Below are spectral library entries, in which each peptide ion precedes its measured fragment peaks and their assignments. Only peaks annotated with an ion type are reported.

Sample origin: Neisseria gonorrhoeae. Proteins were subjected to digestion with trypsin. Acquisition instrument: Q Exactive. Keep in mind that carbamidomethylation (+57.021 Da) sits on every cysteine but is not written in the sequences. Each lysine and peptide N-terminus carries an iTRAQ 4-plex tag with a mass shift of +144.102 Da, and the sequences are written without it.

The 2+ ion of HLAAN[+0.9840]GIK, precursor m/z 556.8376
145.109 ... 0.14 intact tag, 254.173 ... 0.03 a1,
282.169 ... 0.12 b1, 291.215 ... 0.47 y1,
395.253 ... 0.11 b2, 404.300 ... 0.11 y2,
443.311 ... 0.02 y3-H2O, 461.321 ... 1.00 y3,
466.290 ... 0.09 b3, 537.330 ... 0.06 b4,
559.322 ... 0.04 y4-NH3, 576.348 ... 0.39 y4,
647.383 ... 0.23 y5, 652.352 ... 0.06 b5,
709.376 ... 0.03 b6, 718.421 ... 0.33 y6,
831.506 ... 0.27 y7, 1112.666 ... 0.36 p
How sure: 0.99